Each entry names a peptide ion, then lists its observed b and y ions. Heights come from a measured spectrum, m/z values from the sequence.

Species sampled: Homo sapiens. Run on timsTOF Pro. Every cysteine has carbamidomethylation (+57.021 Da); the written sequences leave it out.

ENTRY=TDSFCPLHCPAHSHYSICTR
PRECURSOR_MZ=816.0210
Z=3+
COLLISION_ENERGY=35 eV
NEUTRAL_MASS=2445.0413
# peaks
1423.588 (I=26) = b12
1328.616 (I=53) = y11
1118.439 (I=51) = b9
1071.975 (I=46) = y17++
958.409 (I=62) = b8
936.436 (I=62) = y7
918.425 (I=100) = y15++
821.350 (I=24) = b7
799.377 (I=17) = y6
755.814 (I=67) = b13++
744.827 (I=93) = y12++
712.298 (I=89) = b12++
636.313 (I=40) = y5
580.767 (I=98) = y9++
512.237 (I=80) = y8++
451.182 (I=55) = b4
436.197 (I=93) = y3
$$$$

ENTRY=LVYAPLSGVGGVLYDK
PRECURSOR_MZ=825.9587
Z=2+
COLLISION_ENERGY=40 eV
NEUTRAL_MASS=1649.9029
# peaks
1204.657 (I=70) = y12
994.520 (I=46) = y10
907.488 (I=52) = y9
850.467 (I=55) = y8
751.398 (I=76) = y7
694.377 (I=30) = y6
447.260 (I=39) = b4
376.223 (I=100) = b3
$$$$

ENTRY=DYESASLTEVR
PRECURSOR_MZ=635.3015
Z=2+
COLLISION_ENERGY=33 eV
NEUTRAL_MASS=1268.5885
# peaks
991.505 (I=79) = y9
862.463 (I=79) = y8
775.431 (I=100) = y7
704.394 (I=17) = y6
617.362 (I=73) = y5
504.278 (I=49) = y4
408.140 (I=71) = b3
$$$$

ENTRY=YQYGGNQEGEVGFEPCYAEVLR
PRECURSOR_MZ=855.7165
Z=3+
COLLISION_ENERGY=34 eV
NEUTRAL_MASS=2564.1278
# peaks
1558.645 (I=21) = b14
1439.699 (I=20) = y12
1429.602 (I=37) = b13
1340.630 (I=21) = y11
1283.609 (I=24) = y10
1282.533 (I=24) = b12
1225.512 (I=14) = b11
1137.510 (I=21) = y20++
1136.541 (I=15) = y9
1126.444 (I=30) = b10
1007.498 (I=98) = y8
997.401 (I=29) = b9
940.380 (I=59) = b8
910.445 (I=18) = y7
813.385 (I=41) = y14++
811.337 (I=66) = b7
750.414 (I=36) = y6
720.353 (I=58) = y12++
683.278 (I=41) = b6
670.819 (I=43) = y11++
587.351 (I=73) = y5
569.235 (I=50) = b5
568.774 (I=35) = y9++
516.314 (I=39) = y4
512.214 (I=11) = b4
504.253 (I=100) = y8++
455.726 (I=65) = y7++
455.193 (I=35) = b3
292.129 (I=35) = b2
$$$$

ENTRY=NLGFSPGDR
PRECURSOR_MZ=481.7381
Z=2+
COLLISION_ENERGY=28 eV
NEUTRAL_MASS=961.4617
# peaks
848.426 (I=100) = y8
735.342 (I=96) = y7
678.321 (I=55) = y6
531.252 (I=58) = y5
444.220 (I=61) = y4
$$$$

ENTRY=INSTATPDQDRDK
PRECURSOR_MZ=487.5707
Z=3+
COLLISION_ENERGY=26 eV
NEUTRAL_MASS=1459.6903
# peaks
1045.491 (I=26) = y9
974.454 (I=40) = y8
873.406 (I=100) = y7
776.353 (I=23) = y6
674.310 (I=45) = y12++
661.326 (I=48) = y5
617.289 (I=43) = y11++
533.268 (I=26) = y4
437.207 (I=44) = y7++
418.241 (I=32) = y3
315.166 (I=36) = b3
$$$$

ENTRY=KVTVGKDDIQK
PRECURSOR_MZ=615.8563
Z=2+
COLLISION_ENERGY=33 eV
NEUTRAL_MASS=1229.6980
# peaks
1102.610 (I=35) = y10
1084.600 (I=39) = b10
1003.542 (I=62) = y9
956.541 (I=12) = b9
902.494 (I=53) = y8
843.457 (I=73) = b8
803.426 (I=100) = y7
746.404 (I=26) = y6
728.430 (I=52) = b7
618.309 (I=31) = y5
613.403 (I=53) = b6
503.282 (I=13) = y4
428.287 (I=32) = b4
388.255 (I=43) = y3
329.218 (I=45) = b3
228.171 (I=30) = b2
$$$$

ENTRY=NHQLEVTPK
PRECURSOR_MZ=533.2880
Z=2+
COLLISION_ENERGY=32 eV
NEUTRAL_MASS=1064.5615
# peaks
814.467 (I=33) = y7
686.408 (I=73) = y6
622.294 (I=30) = b5
573.324 (I=50) = y5
493.252 (I=63) = b4
444.282 (I=45) = y4
380.168 (I=54) = b3
345.213 (I=67) = y3
252.109 (I=100) = b2
244.166 (I=76) = y2
$$$$

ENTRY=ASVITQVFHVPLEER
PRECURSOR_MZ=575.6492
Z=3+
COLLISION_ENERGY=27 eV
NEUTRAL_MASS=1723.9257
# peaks
1354.711 (I=33) = y11
1253.664 (I=42) = y10
1125.605 (I=41) = y9
1026.537 (I=31) = y8
879.468 (I=100) = y7
783.936 (I=83) = y13++
775.914 (I=35) = b14++
742.409 (I=37) = y6
734.401 (I=36) = y12++
677.859 (I=51) = y11++
643.341 (I=81) = y5
627.336 (I=44) = y10++
600.335 (I=45) = b6
563.306 (I=58) = y9++
546.288 (I=32) = y4
541.803 (I=28) = b10++
472.277 (I=37) = b5
440.238 (I=50) = y7++
304.162 (I=47) = y2
258.145 (I=27) = b3
$$$$

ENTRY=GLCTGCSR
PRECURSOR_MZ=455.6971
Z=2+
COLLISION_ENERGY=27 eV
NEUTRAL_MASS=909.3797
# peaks
853.365 (I=34) = y7
740.281 (I=47) = y6
580.251 (I=100) = y5
479.203 (I=85) = y4
422.182 (I=50) = y3
262.151 (I=44) = y2
$$$$

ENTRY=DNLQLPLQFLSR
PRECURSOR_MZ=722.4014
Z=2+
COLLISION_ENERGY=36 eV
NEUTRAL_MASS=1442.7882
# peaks
1101.641 (I=12) = y9
973.583 (I=98) = y8
860.499 (I=100) = y7
763.446 (I=17) = y6
650.362 (I=29) = y5
584.304 (I=38) = b5
522.303 (I=37) = y4
471.220 (I=60) = b4
343.161 (I=28) = b3
$$$$

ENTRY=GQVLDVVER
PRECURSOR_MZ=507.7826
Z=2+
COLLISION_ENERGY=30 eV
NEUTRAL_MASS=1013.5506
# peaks
829.478 (I=74) = y7
730.409 (I=100) = y6
617.325 (I=38) = y5
502.298 (I=24) = y4
403.230 (I=9) = y3
398.240 (I=9) = b4
304.162 (I=9) = y2
285.156 (I=12) = b3
$$$$